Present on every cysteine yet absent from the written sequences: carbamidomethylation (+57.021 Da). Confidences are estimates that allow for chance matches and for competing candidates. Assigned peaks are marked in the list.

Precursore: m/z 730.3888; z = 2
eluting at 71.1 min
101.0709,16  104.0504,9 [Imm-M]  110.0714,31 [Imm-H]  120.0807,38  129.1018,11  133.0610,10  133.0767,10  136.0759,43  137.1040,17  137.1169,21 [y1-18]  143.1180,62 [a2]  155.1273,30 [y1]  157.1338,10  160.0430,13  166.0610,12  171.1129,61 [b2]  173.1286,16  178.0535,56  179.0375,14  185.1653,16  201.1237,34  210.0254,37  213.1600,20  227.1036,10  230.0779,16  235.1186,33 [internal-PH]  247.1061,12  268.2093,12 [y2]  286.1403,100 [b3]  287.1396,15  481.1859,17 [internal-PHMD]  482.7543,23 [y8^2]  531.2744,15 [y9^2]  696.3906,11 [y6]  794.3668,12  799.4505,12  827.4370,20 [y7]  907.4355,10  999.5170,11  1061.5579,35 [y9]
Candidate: AVDIPHMDIEALK(+8)
Chance of being right: 0.99
PTMs: a heavy SILAC label on K13 | Elemental formula: C58[13C]6H106N14[15N]2O20S | Calculated monoisotopic mass: 1458.7632 Da | Precursor mass error: -0.1 ppm | Intensity explained: 50% | From protein: Large ribosomal subunit protein uL1 (RPL10A, P62906) | Protein positions: 79-91 | Species: Homo sapiens | Precursor neutral mass: 1458.763 Da | Order not fixed by the main ion series: A1-V2, D8-A11

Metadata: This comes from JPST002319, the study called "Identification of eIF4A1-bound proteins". Sample origin: Homo sapiens. Sample conditions: strain: HEK293; material: cells; extract: streptavidin pulldown; silac mix: light naive cells vs heavy SBP-tagged eIF4A1-expressing cells. Digestion: trypsin. Tandem mass spectra were obtained on Q Exactive.